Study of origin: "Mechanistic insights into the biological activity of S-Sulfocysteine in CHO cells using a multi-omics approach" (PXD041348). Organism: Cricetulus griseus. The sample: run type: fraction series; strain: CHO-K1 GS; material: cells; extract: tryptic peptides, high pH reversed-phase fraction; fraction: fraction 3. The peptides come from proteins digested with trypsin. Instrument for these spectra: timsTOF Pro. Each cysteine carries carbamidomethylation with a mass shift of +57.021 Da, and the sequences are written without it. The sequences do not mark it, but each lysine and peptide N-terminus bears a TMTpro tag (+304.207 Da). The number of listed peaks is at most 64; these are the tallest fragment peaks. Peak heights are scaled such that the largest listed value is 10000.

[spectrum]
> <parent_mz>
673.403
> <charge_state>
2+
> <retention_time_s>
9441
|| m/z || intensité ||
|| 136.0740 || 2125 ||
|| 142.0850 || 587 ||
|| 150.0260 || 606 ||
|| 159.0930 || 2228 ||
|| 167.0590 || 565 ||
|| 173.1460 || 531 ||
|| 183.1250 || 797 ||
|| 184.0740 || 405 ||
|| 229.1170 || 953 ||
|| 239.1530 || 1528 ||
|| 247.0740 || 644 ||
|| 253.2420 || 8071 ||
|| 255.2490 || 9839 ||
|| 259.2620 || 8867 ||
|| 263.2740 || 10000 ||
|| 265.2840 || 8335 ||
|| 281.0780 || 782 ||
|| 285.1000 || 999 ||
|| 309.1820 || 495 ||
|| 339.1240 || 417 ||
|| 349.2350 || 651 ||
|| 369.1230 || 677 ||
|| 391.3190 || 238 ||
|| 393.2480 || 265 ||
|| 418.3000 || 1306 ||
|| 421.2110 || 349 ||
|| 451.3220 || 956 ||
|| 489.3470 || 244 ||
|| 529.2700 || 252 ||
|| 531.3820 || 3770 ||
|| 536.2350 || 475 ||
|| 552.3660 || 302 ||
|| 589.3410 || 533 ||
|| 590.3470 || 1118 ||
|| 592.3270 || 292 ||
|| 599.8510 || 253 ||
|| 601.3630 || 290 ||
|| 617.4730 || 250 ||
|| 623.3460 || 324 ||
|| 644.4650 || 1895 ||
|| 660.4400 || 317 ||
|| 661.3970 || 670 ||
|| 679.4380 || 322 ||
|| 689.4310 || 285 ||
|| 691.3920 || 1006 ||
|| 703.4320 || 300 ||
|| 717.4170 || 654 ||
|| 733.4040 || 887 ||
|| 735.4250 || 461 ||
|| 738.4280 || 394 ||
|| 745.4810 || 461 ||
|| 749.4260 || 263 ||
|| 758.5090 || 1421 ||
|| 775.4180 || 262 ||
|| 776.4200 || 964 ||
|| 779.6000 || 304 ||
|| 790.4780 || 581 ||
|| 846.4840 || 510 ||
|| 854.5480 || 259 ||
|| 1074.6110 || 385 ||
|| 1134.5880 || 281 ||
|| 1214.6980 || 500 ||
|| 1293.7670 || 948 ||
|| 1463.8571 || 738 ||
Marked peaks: b1 +L 418.3000, b2 +L 531.3820, b3 +L 644.4650, b4 +N 758.5090, b8 1214.6980, b5-H2O 854.5480
Peptide call: LLLNNDNLL - tentative, 50%